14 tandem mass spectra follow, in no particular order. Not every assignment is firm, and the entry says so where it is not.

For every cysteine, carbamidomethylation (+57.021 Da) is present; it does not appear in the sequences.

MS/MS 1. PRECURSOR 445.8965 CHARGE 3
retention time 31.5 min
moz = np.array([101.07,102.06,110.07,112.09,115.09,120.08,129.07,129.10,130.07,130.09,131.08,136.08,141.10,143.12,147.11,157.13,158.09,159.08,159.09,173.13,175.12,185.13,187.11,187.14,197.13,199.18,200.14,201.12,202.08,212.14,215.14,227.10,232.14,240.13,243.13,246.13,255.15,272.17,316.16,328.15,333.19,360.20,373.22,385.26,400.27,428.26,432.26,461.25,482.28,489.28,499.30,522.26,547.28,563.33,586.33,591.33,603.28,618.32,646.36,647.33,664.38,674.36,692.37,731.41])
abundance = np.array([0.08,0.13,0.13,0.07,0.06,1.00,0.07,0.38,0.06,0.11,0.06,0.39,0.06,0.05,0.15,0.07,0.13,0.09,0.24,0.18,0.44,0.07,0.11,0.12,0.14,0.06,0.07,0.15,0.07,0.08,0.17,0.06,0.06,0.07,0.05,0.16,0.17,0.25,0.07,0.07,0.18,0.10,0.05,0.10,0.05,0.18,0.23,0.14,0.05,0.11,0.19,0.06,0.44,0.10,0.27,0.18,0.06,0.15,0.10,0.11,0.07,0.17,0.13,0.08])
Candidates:
1. KM(+15.99)PETFSNLPR (prob. 0.99)
Bond coverage: 6 of 10
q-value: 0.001
Precursor neutral mass: 1334.668 Da
Peak assignments:
* 120.08 = immonium F
* 175.12 = y1
* 586.33 = y5
* 272.17 = y2
* 499.30 = y4
* 255.15 = y2-NH3
* 102.06 = immonium E
* 158.09 = y1-NH3
* 385.26 = y3
* 212.14 = b2-CH4SO
* 112.09 = immonium R-NH3
* 328.15 = internal-PET
* 603.28 = b5
* 482.28 = y4-NH3

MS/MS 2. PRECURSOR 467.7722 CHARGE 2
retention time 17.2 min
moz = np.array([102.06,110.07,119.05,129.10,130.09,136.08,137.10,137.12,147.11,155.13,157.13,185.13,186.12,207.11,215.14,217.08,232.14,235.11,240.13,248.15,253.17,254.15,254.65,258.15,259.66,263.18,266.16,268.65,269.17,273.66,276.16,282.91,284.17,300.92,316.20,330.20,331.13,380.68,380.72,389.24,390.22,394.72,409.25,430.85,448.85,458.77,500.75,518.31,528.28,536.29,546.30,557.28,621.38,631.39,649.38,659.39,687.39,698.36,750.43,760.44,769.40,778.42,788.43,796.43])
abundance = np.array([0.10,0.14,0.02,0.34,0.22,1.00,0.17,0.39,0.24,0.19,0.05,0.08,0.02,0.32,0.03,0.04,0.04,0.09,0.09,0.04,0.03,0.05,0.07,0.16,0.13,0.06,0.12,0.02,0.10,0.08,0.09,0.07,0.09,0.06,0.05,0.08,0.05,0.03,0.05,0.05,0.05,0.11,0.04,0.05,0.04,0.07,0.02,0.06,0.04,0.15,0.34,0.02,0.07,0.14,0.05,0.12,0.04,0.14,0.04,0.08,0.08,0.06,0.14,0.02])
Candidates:
1. RLEFIEK (prob. 0.45)
2. RLEFLEK (prob. 0.45)
Mass alone cannot separate the I and L versions.
Precursor neutral mass: 933.530 Da
Peak assignments, assuming the first:
* 546.30 = b4
* 129.10 = y1-H2O
* 147.11 = y1
* 130.09 = y1-NH3
* 258.15 = y2-H2O
* 631.39 = a5
* 788.43 = b6
* 659.39 = b5
* 394.72 = b6++
* 102.06 = immonium E
* 276.16 = y2
* 273.66 = b4++
* 760.44 = a6
* 330.20 = b5++
* 458.77 = prec-H2O++
* 518.31 = a4
* 389.24 = y3
* 253.17 = b2-NH3

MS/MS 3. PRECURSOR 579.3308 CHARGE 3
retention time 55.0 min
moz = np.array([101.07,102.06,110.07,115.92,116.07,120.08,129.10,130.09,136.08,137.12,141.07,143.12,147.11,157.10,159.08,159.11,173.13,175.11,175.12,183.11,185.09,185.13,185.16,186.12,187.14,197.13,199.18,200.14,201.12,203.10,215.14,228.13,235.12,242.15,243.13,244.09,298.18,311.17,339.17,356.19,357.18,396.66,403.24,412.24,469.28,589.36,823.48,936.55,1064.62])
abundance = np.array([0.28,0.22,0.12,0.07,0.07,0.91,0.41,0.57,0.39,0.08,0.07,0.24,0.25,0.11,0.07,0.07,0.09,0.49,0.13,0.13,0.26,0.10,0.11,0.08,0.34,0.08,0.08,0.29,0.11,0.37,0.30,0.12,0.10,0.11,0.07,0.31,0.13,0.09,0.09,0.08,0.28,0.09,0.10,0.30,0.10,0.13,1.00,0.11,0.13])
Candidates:
1. TTIENIQLPHTLLSR (prob. 0.90)
Bond coverage: 6 of 14
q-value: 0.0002
Precursor neutral mass: 1734.971 Da
Peak assignments:
* 823.48 = y7
* 175.11 = a2
* 203.10 = b2
* 412.24 = y7++
* 101.07 = immonium Q
* 357.18 = internal-IEN
* 185.09 = b2-H2O
* 102.06 = immonium E
* 1064.62 = y9
* 589.36 = y5
* 175.12 = y1
* 298.18 = b3-H2O
* 110.07 = immonium H
* 936.55 = y8
* 403.24 = y7-H2O++
* 339.17 = internal-IEN-H2O
* 356.19 = internal-NIQ

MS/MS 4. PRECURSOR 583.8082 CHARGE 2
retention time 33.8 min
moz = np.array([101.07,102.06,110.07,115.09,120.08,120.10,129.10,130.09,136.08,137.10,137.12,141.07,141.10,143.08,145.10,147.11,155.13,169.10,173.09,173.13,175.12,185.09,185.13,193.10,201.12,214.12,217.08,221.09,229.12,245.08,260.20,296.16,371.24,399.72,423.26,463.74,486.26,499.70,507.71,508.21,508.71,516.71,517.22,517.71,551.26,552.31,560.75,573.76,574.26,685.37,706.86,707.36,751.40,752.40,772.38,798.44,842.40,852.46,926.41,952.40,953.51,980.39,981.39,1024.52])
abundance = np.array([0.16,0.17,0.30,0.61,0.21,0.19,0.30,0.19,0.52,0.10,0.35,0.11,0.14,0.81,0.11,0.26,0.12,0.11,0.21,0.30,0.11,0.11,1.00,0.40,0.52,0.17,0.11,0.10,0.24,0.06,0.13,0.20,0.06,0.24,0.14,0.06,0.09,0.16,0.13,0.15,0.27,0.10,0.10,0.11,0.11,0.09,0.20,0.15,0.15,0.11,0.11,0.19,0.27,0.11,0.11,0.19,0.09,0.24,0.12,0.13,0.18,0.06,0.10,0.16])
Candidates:
1. AAATTAQEYLK (prob. 0.99)
Bond coverage: 8 of 10
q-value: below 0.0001
Precursor neutral mass: 1165.602 Da
Peak assignments:
* 143.08 = b2
* 115.09 = a2
* 136.08 = immonium Y
* 129.10 = y1-H2O
* 751.40 = y6
* 147.11 = y1
* 852.46 = y7
* 130.09 = y1-NH3
* 953.51 = y8
* 214.12 = b3
* 102.06 = immonium E
* 1024.52 = y9
* 101.07 = immonium Q
* 423.26 = y3
* 260.20 = y2
* 552.31 = y4

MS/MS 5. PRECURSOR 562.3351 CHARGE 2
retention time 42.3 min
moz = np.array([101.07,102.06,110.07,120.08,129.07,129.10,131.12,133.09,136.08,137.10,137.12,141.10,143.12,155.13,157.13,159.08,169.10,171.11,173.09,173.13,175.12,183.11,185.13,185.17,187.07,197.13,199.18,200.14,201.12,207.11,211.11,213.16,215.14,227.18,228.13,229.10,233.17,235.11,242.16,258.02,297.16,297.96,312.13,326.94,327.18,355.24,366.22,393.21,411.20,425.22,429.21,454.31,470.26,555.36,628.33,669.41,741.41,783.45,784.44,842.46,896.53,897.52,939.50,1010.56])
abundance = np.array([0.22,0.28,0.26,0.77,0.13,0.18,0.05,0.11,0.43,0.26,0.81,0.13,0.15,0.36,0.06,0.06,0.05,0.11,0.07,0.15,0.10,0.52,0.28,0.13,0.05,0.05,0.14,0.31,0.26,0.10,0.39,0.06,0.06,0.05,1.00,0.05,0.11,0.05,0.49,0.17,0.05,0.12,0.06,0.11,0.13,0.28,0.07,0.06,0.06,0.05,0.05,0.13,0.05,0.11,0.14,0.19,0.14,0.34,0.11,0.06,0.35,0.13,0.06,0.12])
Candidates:
1. NLLIEHTRK (prob. 0.90)
Bond coverage: 3 of 8
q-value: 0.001
Precursor neutral mass: 1122.656 Da
Peak assignments:
* 228.13 = b2
* 211.11 = b2-NH3
* 896.53 = y7
* 783.45 = y6
* 200.14 = a2
* 102.06 = immonium E
* 110.07 = immonium H
* 129.10 = y1-H2O
* 454.31 = b4
* 327.18 = y5-NH3++

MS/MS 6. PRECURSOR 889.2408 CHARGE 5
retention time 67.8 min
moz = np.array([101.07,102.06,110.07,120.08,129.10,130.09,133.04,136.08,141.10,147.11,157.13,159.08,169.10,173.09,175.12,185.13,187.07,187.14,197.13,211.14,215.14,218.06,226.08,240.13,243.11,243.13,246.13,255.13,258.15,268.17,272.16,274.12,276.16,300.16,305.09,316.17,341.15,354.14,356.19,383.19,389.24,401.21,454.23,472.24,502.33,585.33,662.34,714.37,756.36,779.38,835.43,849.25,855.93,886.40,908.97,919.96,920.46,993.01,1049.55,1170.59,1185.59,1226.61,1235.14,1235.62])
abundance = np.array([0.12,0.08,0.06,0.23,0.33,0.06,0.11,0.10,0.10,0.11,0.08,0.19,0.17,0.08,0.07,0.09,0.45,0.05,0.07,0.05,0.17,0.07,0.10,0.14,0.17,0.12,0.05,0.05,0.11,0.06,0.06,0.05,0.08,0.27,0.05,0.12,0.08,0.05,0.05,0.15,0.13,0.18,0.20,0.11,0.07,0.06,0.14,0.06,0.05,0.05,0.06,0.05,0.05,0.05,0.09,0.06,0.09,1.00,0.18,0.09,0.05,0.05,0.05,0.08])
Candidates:
1. DALTAIEKPTGDEQSSGCLENQLPAFLEELCHEKEILEK (prob. 0.90)
Bond coverage: 16 of 38
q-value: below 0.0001
Precursor neutral mass: 4441.168 Da
Peak assignments:
* 993.01 = y16++
* 187.07 = b2
* 129.10 = y1-H2O
* 300.16 = b3
* 120.08 = immonium F
* 454.23 = b5-H2O
* 159.08 = a2
* 401.21 = b4
* 1049.55 = y17++
* 169.10 = internal-PA
* 215.14 = internal-LT
* 243.11 = internal-NQ
* 383.19 = b4-H2O
* 662.34 = y16+++
* 389.24 = y3
* 101.07 = immonium Q
* 316.17 = internal-PAF
* 243.13 = internal-IE
* 133.04 = immonium C(cam)
* 472.24 = b5
* 147.11 = y1
* 258.15 = y2-H2O
* 141.10 = internal-PA-CO
* 1170.59 = y19++
* 908.97 = y14++
* 185.13 = internal-AL
* 102.06 = immonium E
* 276.16 = y2
* 173.09 = internal-TA
* 157.13 = internal-AL-CO
* 197.13 = internal-LT-H2O
* 502.33 = y4
* 218.06 = internal-GC
* 714.37 = b7
* 110.07 = immonium H
* 130.09 = y1-NH3
* 585.33 = b6
* 835.43 = y13++
* 272.16 = a3
* 305.09 = internal-SGC
* 211.14 = internal-LP
* 246.13 = internal-CL-CO
* 1185.59 = y9
* 274.12 = internal-CL
* 1226.61 = y20-NH3++
* 187.14 = internal-LT-CO

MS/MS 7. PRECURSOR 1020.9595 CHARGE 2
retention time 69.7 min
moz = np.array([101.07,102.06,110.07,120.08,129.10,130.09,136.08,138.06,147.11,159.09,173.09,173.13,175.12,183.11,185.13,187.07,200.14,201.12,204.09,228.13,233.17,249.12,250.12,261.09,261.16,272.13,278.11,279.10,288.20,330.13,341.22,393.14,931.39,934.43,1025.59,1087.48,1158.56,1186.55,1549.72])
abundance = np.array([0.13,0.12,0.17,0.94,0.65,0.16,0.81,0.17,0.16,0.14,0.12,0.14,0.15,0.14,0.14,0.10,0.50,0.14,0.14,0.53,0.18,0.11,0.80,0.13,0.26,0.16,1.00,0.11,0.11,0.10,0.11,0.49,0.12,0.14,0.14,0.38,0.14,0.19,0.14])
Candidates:
1. NYDVDFTVGVEFDEYTK (prob. 0.90)
Bond coverage: 7 of 16
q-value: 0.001
Precursor neutral mass: 2039.904 Da
Peak assignments:
* 278.11 = b2
* 120.08 = immonium F
* 136.08 = immonium Y
* 250.12 = a2
* 129.10 = y1-H2O
* 393.14 = b3
* 1087.48 = y9
* 1186.55 = y10
* 147.11 = y1
* 130.09 = y1-NH3
* 1549.72 = y13
* 201.12 = internal-TV
* 183.11 = internal-TV-H2O
* 173.13 = internal-TV-CO
* 261.09 = b2-NH3
* 102.06 = immonium E
* 931.39 = y7
* 249.12 = internal-FT
* 279.10 = internal-YD
* 330.13 = internal-DVD

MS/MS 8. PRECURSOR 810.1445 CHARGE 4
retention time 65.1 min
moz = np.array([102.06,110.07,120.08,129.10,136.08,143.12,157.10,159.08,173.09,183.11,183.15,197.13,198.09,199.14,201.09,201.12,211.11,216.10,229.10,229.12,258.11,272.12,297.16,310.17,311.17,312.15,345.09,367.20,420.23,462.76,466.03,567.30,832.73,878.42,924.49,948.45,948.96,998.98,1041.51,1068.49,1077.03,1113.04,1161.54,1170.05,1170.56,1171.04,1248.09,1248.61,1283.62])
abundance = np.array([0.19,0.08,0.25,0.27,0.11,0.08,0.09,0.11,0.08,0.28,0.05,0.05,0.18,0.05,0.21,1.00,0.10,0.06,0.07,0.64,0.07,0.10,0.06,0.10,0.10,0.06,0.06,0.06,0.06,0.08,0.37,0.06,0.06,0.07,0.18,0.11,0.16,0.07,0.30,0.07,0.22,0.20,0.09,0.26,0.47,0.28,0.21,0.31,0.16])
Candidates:
1. EVVGSAEAGVDAASVSEEFRADHPFLFCIK (prob. 0.90)
Bond coverage: 10 of 29
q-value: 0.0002
Precursor neutral mass: 3236.549 Da
Peak assignments:
* 201.12 = a2
* 229.12 = b2
* 1041.51 = y17++
* 129.10 = y1-H2O
* 1170.05 = y20++
* 120.08 = immonium F
* 1077.03 = y18++
* 201.09 = internal-AE
* 1248.09 = y22++
* 102.06 = a1
* 924.49 = y7
* 948.96 = y15++ M+1
* 1283.62 = y23++
* 159.08 = internal-SA
* 948.45 = y15++
* 272.12 = internal-AEA
* 211.11 = b2-H2O
* 310.17 = b3-H2O
* 157.10 = internal-VG
* 1161.54 = y20-NH3++
* 173.09 = internal-AE-CO
* 110.07 = immonium H
* 462.76 = y7++
* 567.30 = y4
* 367.20 = b4-H2O
* 420.23 = y3
* 216.10 = internal-GSA
* 199.14 = internal-VV

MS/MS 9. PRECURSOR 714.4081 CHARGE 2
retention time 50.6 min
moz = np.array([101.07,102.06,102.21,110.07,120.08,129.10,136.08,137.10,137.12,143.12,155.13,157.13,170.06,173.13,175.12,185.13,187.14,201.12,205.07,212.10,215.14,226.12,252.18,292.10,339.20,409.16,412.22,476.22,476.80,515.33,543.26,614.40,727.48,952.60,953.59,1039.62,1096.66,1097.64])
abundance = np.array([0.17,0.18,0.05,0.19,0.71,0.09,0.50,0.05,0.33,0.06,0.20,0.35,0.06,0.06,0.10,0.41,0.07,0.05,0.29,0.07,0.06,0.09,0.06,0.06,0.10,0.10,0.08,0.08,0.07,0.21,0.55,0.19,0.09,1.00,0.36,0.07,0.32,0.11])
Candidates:
1. ALM(+15.99)GSPQLVAAVVR (prob. 0.99)
Bond coverage: 8 of 13
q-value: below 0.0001
Precursor neutral mass: 1426.802 Da
Peak assignments:
* 952.60 = y9
* 185.13 = b2
* 157.13 = a2
* 1096.66 = y11
* 515.33 = y5
* 614.40 = y6
* 101.07 = immonium Q
* 339.20 = internal-PQL
* 175.12 = y1
* 727.48 = y7
* 476.22 = b5
* 412.22 = b5-CH4SO
* 476.80 = y9++
* 1039.62 = y10

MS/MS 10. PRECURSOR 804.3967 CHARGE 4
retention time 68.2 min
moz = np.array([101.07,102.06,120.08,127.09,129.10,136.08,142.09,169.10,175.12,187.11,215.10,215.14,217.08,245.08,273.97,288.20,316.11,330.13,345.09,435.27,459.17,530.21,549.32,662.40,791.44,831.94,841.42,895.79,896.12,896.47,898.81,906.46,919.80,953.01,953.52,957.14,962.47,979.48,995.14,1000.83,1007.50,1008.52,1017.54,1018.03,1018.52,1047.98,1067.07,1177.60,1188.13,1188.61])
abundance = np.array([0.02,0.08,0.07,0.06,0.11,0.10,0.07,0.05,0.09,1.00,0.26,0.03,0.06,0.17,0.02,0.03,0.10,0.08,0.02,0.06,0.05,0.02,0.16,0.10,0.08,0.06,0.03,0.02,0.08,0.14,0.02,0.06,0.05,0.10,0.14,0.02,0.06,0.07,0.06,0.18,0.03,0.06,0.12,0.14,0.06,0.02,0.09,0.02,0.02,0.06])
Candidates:
1. DVDEAYM(+15.99)NKVELESRLEGLTDEINFLR (prob. 0.99)
Bond coverage: 21 of 26
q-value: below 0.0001
Precursor neutral mass: 3213.558 Da
Peak assignments:
* 187.11 = a2
* 215.10 = b2
* 1000.83 = y25+++
* 245.08 = internal-DE
* 549.32 = y4
* 953.52 = y16++ M+1
* 896.47 = y15++
* 1017.54 = y17++
* 953.01 = y16++
* 136.08 = immonium Y
* 662.40 = y5
* 316.11 = internal-DEA
* 1067.07 = y18++
* 175.12 = y1
* 791.44 = y6
* 330.13 = b3
* 102.06 = immonium E
* 120.08 = immonium F
* 1008.52 = y17-H2O++
* 962.47 = y24+++
* 435.27 = y3
* 217.08 = internal-ES
* 906.46 = y7
* 831.94 = y14++
* 459.17 = b4
* 288.20 = y2
* 215.14 = internal-LT
* 1007.50 = y8
* 841.42 = y21+++
* 1188.13 = y20++
* 1177.60 = y10
* 1047.98 = b18++
* 530.21 = b5
* 895.79 = y22+++

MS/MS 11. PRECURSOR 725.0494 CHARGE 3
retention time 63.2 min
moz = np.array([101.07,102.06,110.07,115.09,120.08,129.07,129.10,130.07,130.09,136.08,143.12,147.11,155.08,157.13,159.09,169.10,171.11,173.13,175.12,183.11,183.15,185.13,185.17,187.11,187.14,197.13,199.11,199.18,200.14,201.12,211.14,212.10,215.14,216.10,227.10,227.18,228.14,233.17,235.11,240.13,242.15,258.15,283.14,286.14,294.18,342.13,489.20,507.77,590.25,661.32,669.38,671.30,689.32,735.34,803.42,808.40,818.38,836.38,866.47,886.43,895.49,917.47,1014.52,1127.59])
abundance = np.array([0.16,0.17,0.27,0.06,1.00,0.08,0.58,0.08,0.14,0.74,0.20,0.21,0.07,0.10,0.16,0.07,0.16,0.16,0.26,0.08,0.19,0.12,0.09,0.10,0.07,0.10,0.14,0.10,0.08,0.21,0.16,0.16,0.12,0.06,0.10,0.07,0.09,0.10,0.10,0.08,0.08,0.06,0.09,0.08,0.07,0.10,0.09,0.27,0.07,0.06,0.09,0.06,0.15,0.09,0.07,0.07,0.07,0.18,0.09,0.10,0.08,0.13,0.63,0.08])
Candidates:
1. TPEDFVFPLLPNEELREK (prob. 0.99)
Bond coverage: 8 of 17
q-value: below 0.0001
Precursor neutral mass: 2172.126 Da
Peak assignments:
* 120.08 = immonium F
* 1014.52 = y8
* 129.10 = y1-H2O
* 507.77 = y8++
* 147.11 = y1
* 836.38 = b7
* 102.06 = immonium E
* 171.11 = a2
* 689.32 = b6
* 199.11 = b2
* 130.09 = y1-NH3
* 917.47 = y7
* 342.13 = internal-PED
* 489.20 = internal-PEDF
* 669.38 = y11++
* 735.34 = internal-PEDFVF
* 130.07 = y2-NH3++
* 803.42 = y6
* 818.38 = b7-H2O
* 590.25 = b5
* 671.30 = b6-H2O
* 661.32 = a6
* 258.15 = y2-H2O

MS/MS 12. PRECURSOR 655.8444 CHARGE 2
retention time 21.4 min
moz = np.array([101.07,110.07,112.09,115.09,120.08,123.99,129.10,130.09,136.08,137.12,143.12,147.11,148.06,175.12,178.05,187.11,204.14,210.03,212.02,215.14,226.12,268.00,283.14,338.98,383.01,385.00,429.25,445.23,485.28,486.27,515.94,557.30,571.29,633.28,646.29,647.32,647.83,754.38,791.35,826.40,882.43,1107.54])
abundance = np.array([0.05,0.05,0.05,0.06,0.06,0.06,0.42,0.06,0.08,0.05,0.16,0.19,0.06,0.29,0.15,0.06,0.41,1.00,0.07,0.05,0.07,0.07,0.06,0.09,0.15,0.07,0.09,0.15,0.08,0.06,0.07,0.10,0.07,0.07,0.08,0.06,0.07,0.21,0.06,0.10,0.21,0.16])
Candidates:
1. GLTGRPGDAGPQGK (prob. 0.90)
Bond coverage: 6 of 13
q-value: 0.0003
Precursor neutral mass: 1309.674 Da
Peak assignments:
* 129.10 = y1-H2O
* 204.14 = y2
* 754.38 = b8
* 882.43 = b10
* 147.11 = y1
* 143.12 = a2
* 1107.54 = b12
* 557.30 = y6
* 826.40 = y9
* 429.25 = y4
* 485.28 = b5
* 226.12 = internal-AGP
* 187.11 = y2-NH3
* 283.14 = internal-GPQ
* 647.32 = prec-NH3++
* 130.09 = y1-NH3
* 486.27 = y5
* 112.09 = immonium R-NH3
* 101.07 = immonium Q

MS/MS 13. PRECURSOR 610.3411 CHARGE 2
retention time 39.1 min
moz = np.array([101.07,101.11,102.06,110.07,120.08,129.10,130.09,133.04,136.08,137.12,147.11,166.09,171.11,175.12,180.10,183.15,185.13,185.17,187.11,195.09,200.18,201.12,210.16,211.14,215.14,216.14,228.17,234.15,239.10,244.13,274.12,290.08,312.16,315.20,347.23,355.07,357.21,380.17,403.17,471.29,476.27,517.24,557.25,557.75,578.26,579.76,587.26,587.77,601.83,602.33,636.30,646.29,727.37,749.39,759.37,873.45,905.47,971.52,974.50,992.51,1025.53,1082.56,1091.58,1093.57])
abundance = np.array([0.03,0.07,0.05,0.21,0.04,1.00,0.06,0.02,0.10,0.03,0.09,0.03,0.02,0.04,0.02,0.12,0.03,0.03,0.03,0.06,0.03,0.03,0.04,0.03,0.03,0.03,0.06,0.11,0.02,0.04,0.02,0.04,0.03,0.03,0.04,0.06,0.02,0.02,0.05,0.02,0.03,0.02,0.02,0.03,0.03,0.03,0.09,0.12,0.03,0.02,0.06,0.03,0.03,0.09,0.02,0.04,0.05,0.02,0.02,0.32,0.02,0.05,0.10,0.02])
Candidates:
1. KVSEMEQLKK (prob. 0.90)
Bond coverage: 4 of 9
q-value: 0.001
Precursor neutral mass: 1218.668 Da
Peak assignments:
* 129.10 = y1-H2O
* 992.51 = y8
* 1091.58 = y9
* 147.11 = y1
* 101.11 = a1
* 130.09 = y1-NH3
* 228.17 = b2
* 905.47 = y7
* 102.06 = immonium E
* 210.16 = b2-H2O
* 601.83 = prec-NH3++
* 200.18 = a2
* 211.14 = b2-NH3
* 101.07 = immonium Q
* 315.20 = b3
* 974.50 = y8-H2O

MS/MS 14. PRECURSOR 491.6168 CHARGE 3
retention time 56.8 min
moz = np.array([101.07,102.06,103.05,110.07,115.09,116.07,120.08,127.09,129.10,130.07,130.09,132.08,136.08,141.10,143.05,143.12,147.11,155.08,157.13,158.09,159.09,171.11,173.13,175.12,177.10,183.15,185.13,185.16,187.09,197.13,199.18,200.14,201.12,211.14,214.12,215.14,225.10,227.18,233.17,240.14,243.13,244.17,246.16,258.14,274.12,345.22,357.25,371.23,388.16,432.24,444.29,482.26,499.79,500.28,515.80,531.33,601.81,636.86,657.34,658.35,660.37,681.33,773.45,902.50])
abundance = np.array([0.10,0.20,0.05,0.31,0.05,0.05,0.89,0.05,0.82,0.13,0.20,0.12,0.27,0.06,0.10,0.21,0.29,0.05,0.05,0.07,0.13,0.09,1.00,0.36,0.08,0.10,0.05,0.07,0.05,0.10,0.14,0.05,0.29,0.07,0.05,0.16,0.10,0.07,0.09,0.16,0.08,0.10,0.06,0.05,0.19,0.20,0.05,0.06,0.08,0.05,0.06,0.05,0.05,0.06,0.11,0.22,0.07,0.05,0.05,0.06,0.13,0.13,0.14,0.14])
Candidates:
1. SLLEKELESVGIR (prob. 0.99)
Bond coverage: 9 of 12
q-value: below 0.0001
Precursor neutral mass: 1471.829 Da
Peak assignments:
* 173.13 = a2
* 175.12 = y1
* 201.12 = b2
* 531.33 = y5
* 102.06 = immonium E
* 345.22 = y3
* 773.45 = y7
* 902.50 = y8
* 660.37 = y6
* 515.80 = y9++
* 158.09 = y1-NH3
* 444.29 = y4
* 371.23 = internal-LEK
* 636.86 = y11++

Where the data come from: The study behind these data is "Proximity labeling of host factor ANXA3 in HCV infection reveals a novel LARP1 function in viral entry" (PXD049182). The study looks for host proteins near annexin A3 (ANXA3) in hepatitis C virus-infected hepatoma cells, using BioID2 proximity labeling with SILAC quantification. ANXA3-BioID2 or BioID2-only cells, HCV-infected or uninfected, were biotin-labeled. Sample details: organism: Homo sapiens; hepatitis C virus; strain: Huh7.5; material: cell lysate streptavidin pull-down; extract: biotinylated proteins, streptavidin enrichment, in-gel trypsin digest. The proteins underwent trypsin digestion. Setup: Q Exactive, HCD.